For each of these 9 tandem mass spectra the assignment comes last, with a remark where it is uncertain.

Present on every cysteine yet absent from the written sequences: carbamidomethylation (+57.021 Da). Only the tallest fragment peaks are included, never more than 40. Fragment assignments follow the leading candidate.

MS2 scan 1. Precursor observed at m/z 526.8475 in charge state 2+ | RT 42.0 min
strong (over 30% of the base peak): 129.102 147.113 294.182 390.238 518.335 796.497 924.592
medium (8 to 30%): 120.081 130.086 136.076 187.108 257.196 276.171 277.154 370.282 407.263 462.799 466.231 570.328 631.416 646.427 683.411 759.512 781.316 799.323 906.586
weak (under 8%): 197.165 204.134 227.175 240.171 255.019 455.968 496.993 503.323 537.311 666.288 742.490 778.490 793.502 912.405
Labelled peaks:
y1 +K	147.113
y2 +F	294.182
y3 +I	407.263
y4 +Y	570.328
y5 +L	683.411
y6 +L	796.497
y7 +K	924.592
y7++	462.799
b2 +KK	257.196
b3 +L	370.282
b5 +LY	646.427
b6 +I	759.512
b7 +F	906.586
y1-H2O	129.102
y1-NH3	130.086
y2-H2O	276.171
y2-NH3	277.154
y3-NH3	390.238
b2-NH3	240.171
b6-NH3	742.490
precursor-NH3++	518.335
int. LL	227.175
int. LLYI	503.323
int. LYIF	537.311
imm. F	120.081
imm. Y	136.076
Best match: KKLLYIFK
Probability: 0.99
Calculated monoisotopic mass: 1051.6794 Da
Error: +1.0 ppm
Protein: Tumor necrosis factor receptor superfamily member 9 (TNFRSF9, Q07011)
Measured neutral mass: 1051.680 Da

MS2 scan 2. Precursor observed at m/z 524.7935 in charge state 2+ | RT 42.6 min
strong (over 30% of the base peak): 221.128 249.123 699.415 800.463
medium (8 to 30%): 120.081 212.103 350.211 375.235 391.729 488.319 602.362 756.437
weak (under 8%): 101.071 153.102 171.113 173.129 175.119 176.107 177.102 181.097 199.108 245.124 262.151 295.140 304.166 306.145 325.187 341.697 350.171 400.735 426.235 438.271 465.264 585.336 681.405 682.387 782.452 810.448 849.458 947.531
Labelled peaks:
y1 +R	175.119
y2 +S	262.151
y3 +I	375.235
y4 +I	488.319
y5 +N	602.362
y6 +P	699.415
y6++	350.211
y7 +T	800.463
y7++	400.735
y8 +F	947.531
b2 +TF	249.123
b3 +T	350.171
y2-NH3	245.124
y5-NH3	585.336
y6-H2O	681.405
y6-NH3	682.387
y6-NH3++	341.697
y7-H2O	782.452
y7-H2O++	391.729
y8-H2O++	465.264
a2	221.128
int. TP-CO	171.113
int. TP-H2O	181.097
int. TP	199.108
int. PN	212.103
int. PNI	325.187
int. TPNI	426.235
int. PNII	438.271
imm. F	120.081
Best match: TFTPNIISR
Probability: 0.99
Calculated monoisotopic mass: 1047.5713 Da
Error: +1.1 ppm
Protein: DNA-directed RNA polymerase III subunit RPC4 (POLR3D, P05423)
Measured neutral mass: 1047.572 Da

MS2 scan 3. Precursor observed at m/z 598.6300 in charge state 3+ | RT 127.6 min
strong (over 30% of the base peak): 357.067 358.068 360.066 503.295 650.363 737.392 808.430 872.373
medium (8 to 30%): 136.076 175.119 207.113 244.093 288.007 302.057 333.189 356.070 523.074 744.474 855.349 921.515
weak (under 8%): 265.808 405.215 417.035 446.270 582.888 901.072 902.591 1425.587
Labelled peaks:
y1 +R	175.119
y3 +SA	333.189
y4 +L	446.270
y5 +G	503.295
y6 +F	650.363
y7 +S	737.392
y8 +A	808.430
y9 +L	921.515
b3 +GDA	244.093
b9	872.373
b9-NH3	855.349
int. SFGL	405.215
Best match: GDADQASNILASFGLSAR picked at isotope +1
Probability: 0.90
Calculated monoisotopic mass: 1791.8751 Da
Protein: Matrin-3 (MATR3, P43243)
Measured neutral mass: 1792.868 Da (M+1 peak)

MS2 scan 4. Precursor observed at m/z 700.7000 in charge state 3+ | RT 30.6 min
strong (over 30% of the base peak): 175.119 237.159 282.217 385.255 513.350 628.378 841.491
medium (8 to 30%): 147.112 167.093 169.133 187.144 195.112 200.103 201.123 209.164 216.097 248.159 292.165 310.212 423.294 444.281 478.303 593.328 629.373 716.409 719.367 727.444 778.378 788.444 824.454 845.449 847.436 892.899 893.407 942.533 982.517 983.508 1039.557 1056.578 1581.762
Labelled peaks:
y1 +R	175.119
y3 +PL	385.255
y4 +K	513.350
y5 +D	628.378
y6 +V	727.444
y7 +N	841.491
y8 +T	942.533
y9 +N	1056.578
y7-NH3	824.454
y9-NH3	1039.557
int. SQ	216.097
Best match: [Acetyl]-M[Oxidation]ILIQDGSQNTNVDKPLR
Probability: 0.90
Calculated monoisotopic mass: 2099.0681 Da
Error: +4.8 ppm
Protein: Far upstream element-binding protein 2 (KHSRP, Q92945)
Measured neutral mass: 2099.078 Da

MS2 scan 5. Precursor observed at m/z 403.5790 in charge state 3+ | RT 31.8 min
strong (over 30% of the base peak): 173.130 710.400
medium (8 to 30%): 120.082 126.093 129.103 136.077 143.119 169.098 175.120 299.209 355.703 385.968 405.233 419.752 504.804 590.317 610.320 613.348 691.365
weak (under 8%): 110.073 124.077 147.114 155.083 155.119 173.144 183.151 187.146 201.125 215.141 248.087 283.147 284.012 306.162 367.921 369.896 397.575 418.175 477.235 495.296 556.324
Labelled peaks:
y1 +R	175.120
y5	556.324
y6 +G	613.348
y7 +P	710.400
y7++	355.703
y8++ +K	419.752
a2	215.141
precursor-H2O+++	397.575
Best match: [Acetyl]-TVKKPGPNLGR
Probability: 0.85
Also possible: TVK[Acetyl]KPGPNLGR (0.15)
Calculated monoisotopic mass: 1207.7037 Da
Error: +9.5 ppm
Protein: DNA-(apurinic or apyrimidinic site) endonuclease 2 (APEX2, Q9UBZ4)
Measured neutral mass: 1207.715 Da

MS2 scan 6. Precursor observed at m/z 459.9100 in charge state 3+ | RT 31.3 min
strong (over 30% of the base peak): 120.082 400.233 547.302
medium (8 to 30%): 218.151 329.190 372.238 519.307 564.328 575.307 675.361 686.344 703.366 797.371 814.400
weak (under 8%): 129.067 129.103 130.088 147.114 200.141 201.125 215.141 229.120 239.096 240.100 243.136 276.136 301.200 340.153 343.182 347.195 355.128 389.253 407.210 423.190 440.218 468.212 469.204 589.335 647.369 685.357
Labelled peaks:
y1 +K	147.114
y2 +A	218.151
y3 +E	347.195
y5 +DL	575.307
y6 +Q	703.366
b4	400.233
b5 +F	547.302
b6 +Q	675.361
y1-H2O	129.103
y1-NH3	130.088
y2-H2O	200.141
y2-NH3	201.125
y6-H2O	685.357
y6-NH3	686.344
y6-H2O++	343.182
y7-NH3	814.400
y7-H2O++	407.210
a3	301.200
a4	372.238
a5	519.307
a6	647.369
int. LE-CO	215.141
int. DL	229.120
int. LE	243.136
int. FQ	276.136
imm. F	120.082
Best match: RTAAFQQDLEAK
Probability: 0.99
Calculated monoisotopic mass: 1376.7048 Da
Error: +2.4 ppm
Protein: Coiled-coil domain-containing protein 127 (CCDC127, Q96BQ5)
Measured neutral mass: 1376.708 Da

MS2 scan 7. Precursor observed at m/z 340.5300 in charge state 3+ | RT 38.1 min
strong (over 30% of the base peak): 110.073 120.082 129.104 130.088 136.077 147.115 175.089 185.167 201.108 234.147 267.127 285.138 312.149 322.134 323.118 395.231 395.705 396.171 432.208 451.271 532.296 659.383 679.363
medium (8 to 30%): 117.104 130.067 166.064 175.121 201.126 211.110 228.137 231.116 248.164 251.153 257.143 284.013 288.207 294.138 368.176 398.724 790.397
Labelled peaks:
y1 +K	147.115
y2 +T	248.164
y3 +F	395.231
y4 +H	532.296
y5 +F	679.363
y1-H2O	129.104
y1-NH3	130.088
y6-NH3	790.397
y6-NH3++	395.705
a2	185.167
int. FHF	432.208
imm. H	110.073
imm. F	120.082
Best match: LVQFHFTK
Probability: 0.99
Calculated monoisotopic mass: 1018.5600 Da
Error: +8.0 ppm
Protein: Prostate tumor-overexpressed gene 1 protein (PTOV1, Q86YD1)
Measured neutral mass: 1018.568 Da

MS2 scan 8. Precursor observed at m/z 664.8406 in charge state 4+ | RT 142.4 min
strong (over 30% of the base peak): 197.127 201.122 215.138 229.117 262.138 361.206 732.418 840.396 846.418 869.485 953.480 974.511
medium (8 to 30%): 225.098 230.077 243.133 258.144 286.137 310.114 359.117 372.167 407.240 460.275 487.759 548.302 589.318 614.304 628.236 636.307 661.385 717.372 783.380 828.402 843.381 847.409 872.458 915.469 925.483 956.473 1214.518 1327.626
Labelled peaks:
y2 +DK	262.138
y3 +V	361.206
y4 +V	460.275
y5 +E	589.318
y6 +Q	717.372
y7 +E	846.418
y8 +K	974.511
y8++	487.759
y15++	915.469
b2 +EL	243.133
y7-H2O	828.402
a2	215.138
int. NN[Deamidated]E	359.117
int. SHF	372.167
Best match: ELINN[Deamidated]ELSHFLEEIKEQEVVDK
Probability: 0.35
Also possible: ELIN[Deamidated]NELSHFLEEIKEQEVVDK (0.30); ELINNELSHFLEEIKEQEVVDK picked at isotope +1 (0.25)
Protein: Protein S100-B (S100B, P04271)
Measured neutral mass: 2655.333 Da

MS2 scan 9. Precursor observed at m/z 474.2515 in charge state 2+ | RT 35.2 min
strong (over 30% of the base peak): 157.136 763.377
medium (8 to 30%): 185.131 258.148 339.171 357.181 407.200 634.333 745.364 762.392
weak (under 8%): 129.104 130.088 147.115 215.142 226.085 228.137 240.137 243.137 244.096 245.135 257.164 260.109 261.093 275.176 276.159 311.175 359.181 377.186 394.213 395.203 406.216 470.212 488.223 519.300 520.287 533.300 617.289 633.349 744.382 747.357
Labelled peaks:
y1 +K	147.115
y2 +Q[Deamidated]	276.159
y3 +M	407.200
y4 +L	520.287
y5 +N	634.333
y6 +E	763.377
b2 +AI	185.131
y1-H2O	129.104
y1-NH3	130.088
y2-H2O	258.148
y6-H2O	745.364
a2	157.136
int. IE-CO	215.142
int. EN-H2O	226.085
int. NL	228.137
int. IE	243.137
int. EN	244.096
int. LM	245.135
int. MQ[Deamidated]	261.093
int. IEN-H2O	339.171
int. IEN	357.181
int. NLM	359.181
int. ENLM	488.223
Best match: AIENLMQ[Deamidated]K
Probability: 0.70
Also possible: AIEN[Deamidated]LMQK (0.25)
Measured neutral mass: 946.488 Da

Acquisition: The sample was sourced from Homo sapiens. Cleaved with trypsin. Fragmentation: HCD.